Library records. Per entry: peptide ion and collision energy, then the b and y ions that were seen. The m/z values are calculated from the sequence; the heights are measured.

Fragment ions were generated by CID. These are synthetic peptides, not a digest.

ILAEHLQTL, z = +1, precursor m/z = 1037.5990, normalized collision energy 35
298.213 1 b3
361.208 46 y3
427.255 6 b4
474.292 9 y4
564.314 447 b5
611.351 226 y5
677.398 923 b6
740.394 72 y6
805.457 999 b7
811.431 177 y7
906.504 715 b8
924.515 91 y8

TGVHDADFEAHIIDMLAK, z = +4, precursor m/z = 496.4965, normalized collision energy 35
147.113 11 y1
159.076 62 b2
166.121 10 y3^2
198.106 20 b4^2
218.150 52 y2
231.641 4 y4^2
255.619 109 b5^2
258.145 10 b3
289.154 7 y5^2
291.138 40 b6^2
314.181 9 y8^3
331.234 49 y3
345.696 5 y6^2
348.651 375 b7^2
394.172 163 b11^3
395.204 83 b4
402.238 69 y7^2
422.185 98 b8^2
431.867 126 b12^3
462.274 193 y4
468.239 46 y12^3
470.768 92 y8^2
486.707 79 b9^2
506.286 436 y9^2
510.231 35 b5
522.225 53 b10^2
530.261 17 y14^3
551.584 8 b15^3
570.808 581 y10^2
577.301 247 y5
581.268 96 b6
589.279 4 b16^3
590.755 189 b11^2
644.342 999 y11^2
647.297 97 b12^2
690.385 339 y6
696.295 236 b7
701.855 677 y12^2
737.374 231 y13^2
761.352 146 b14^2
794.887 238 y14^2
803.470 207 y7
826.872 104 b15^2
843.363 63 b8
863.417 25 y15^2
940.528 20 y8
941.462 19 y17^2
972.406 8 b9
1011.566 7 y9
1043.443 30 b10
1140.608 1 y10
1180.502 1 b11
1287.677 1 y11
1293.586 1 b12

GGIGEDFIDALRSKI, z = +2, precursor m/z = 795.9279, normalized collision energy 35
228.134 6 b3
260.197 15 y2
285.156 17 b4
347.229 74 y3
414.198 47 b5
458.285 4 y8^2
503.330 329 y4
529.225 104 b6
531.819 25 y9^2
589.332 53 y10^2
616.414 249 y5
622.817 18 b12^2
653.854 64 y11^2
666.333 15 b13^2
676.294 135 b7
682.364 454 y12^2
687.451 999 y6
730.381 170 b14^2
767.417 97 y14^2
789.378 3 b8
802.478 491 y7
904.405 275 b9
915.562 443 y8
975.442 83 b10
1062.631 580 y9
1088.526 88 b11
1177.658 341 y10
1244.627 307 b12
1306.700 52 y11
1331.659 102 b13
1363.722 117 y12
1459.754 6 b14
1476.806 1 y13

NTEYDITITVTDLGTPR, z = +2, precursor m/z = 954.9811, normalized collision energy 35
272.172 96 y2
345.140 29 b3
373.219 417 y3
430.241 294 y4
480.261 7 y9^2
508.204 48 b4
543.325 397 y5
587.327 18 y11^2
623.231 86 b5
643.869 6 y12^2
658.352 521 y6
701.383 32 y13^2
736.315 315 b6
759.400 999 y7
782.914 14 y14^2
837.362 200 b7
847.436 37 y15^2
858.468 546 y8
897.960 71 y16^2
950.447 10 b8
959.516 222 y9
1051.494 163 b9
1072.600 429 y10
1150.563 115 b10
1173.647 877 y11
1251.610 211 b11
1286.731 118 y12
1366.637 127 b12
1401.758 170 y13
1479.721 189 b13
1536.743 476 b14
1564.822 119 y14
1637.791 341 b15
1734.843 3 b16

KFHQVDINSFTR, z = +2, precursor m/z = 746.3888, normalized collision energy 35
276.167 9 y2
276.171 9 b2
369.201 1 y6^2
378.195 2 b6^2
413.230 32 b3
423.235 9 y3
476.248 1 y8^2
510.267 13 y4
535.275 5 b9^2
540.278 10 y9^2
541.288 17 b4
608.807 246 y10^2
608.809 246 b10^2
624.310 35 y5
640.357 36 b5
659.333 10 b11^2
682.341 151 y11^2
737.394 999 y6
755.383 27 b6
852.421 107 y7
868.468 10 b7
951.489 125 y8
982.510 11 b8
1069.542 5 b9
1079.548 134 y9
1216.607 39 y10
1216.611 39 b10
1317.659 5 b11
1363.675 12 y11

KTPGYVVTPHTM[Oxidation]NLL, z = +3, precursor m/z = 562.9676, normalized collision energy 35
230.150 2 b2
245.186 8 y2
274.147 1 b5^2
323.682 14 b6^2
327.203 1 b3
359.229 6 y3
372.689 1 y6^2
373.216 43 b7^2
421.215 10 y7^2
423.740 52 b8^2
471.739 21 y8^2
472.266 21 b9^2
521.273 22 y9^2
547.287 15 b5
591.319 1 b11^2
607.312 3 y5
646.356 35 b6
652.339 1 y11^2
664.837 28 b12^2
680.850 2 y12^2
721.858 534 b13^2
729.376 8 y13^2
744.371 2 y6
745.424 19 b7
778.401 999 b14^2
841.424 35 y7
846.472 10 b8
942.471 20 y8
943.525 10 b9
1041.540 5 y9

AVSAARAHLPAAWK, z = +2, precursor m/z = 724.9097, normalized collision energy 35
258.145 32 b3
314.182 14 b7^2
329.182 28 b4
333.192 106 y2
382.712 41 b8^2
400.219 37 b5
404.229 99 y3
439.254 114 b9^2
447.253 15 y8^2
475.266 74 y4
487.780 81 b10^2
523.299 210 b11^2
525.304 29 y9^2
556.320 87 b6
558.817 577 b12^2
572.319 668 y5
596.341 126 y11^2
627.357 79 b7
639.857 103 y12^2
651.857 265 b13^2
685.403 166 y6
689.391 120 y13^2
764.416 267 b8
822.462 48 y7
877.500 999 b9
893.499 67 y8
974.553 35 b10
1045.590 103 b11
1049.600 21 y9
1116.627 315 b12
1120.637 42 y10
1191.675 15 y11
1278.707 9 y12
1302.707 55 b13

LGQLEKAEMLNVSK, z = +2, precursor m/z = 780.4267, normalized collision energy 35
234.145 124 y2
299.171 260 b3
333.213 100 y3
412.255 109 b4
435.240 16 b8^2
446.234 16 y8^2
447.256 289 y4
500.760 31 b9^2
510.281 45 y9^2
541.298 233 b5
557.302 52 b10^2
560.340 212 y5
574.803 42 y10^2
614.324 142 b11^2
631.345 134 y11^2
663.858 119 b12^2
669.393 169 b6
691.381 475 y6
695.374 207 y12^2
707.374 96 b13^2
723.885 263 y13^2
740.430 303 b7
820.423 517 y7
869.473 291 b8
891.460 999 y8
1000.513 253 b9
1019.555 842 y9
1113.597 401 b10
1148.598 578 y10
1227.640 208 b11
1261.682 221 y11
1326.709 366 b12
1389.741 2 y12
1413.741 96 b13
1446.762 5 y13